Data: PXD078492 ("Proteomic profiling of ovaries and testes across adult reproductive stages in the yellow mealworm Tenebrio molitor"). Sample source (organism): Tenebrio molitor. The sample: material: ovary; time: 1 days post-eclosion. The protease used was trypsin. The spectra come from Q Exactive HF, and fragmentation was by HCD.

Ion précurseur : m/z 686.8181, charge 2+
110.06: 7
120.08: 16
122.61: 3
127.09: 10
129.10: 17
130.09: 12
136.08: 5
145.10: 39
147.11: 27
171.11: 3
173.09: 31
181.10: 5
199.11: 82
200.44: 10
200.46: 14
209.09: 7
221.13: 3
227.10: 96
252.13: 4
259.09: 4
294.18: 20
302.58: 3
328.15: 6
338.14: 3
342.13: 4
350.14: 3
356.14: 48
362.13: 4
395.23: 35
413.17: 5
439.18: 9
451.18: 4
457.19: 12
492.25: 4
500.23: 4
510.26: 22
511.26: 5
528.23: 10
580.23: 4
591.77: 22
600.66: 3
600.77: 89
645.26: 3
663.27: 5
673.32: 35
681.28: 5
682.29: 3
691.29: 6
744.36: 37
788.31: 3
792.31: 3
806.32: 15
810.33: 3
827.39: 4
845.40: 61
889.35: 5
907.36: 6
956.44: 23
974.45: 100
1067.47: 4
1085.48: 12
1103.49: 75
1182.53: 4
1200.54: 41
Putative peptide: ATPEETAYDTFK (prob. 99%)
Modifications: none
Formula: C61H89N13O23
Intensity explained: 86%
Bonds covered: 9 of 11
Neutral mass: 1371.622 Da
Order not shown by the fragments: A1-T2, Y8-D9
Labelled peaks:
147.11  y1
294.18  y2
395.23  y3
673.32  y5
744.36  y6
845.40  y7
974.45  y8
1103.49  y9
1200.54  y10
600.77  y10 2+
173.09  b2
528.23  b5
129.10  y1-H2O
130.09  y1-NH3
492.25  y4-H2O
827.39  y7-H2O
956.44  y8-H2O
1085.48  y9-H2O
1182.53  y10-H2O
591.77  y10-H2O 2+
252.13  b3-H2O
145.10  a2
500.23  a5
171.11  int(TP-CO)
181.10  int(TP-H2O)
199.11  int(TP)
209.09  int(PE-H2O)
227.10  int(PE)
259.09  int(EE)
328.15  int(TPE)
338.14  int(PEE-H2O)
350.14  int(AYD)
356.14  int(PEE)
451.18  int(TAYD)
457.19  int(TPEE)
691.29  int(PEETAY)
120.08  imm(F)
136.08  imm(Y)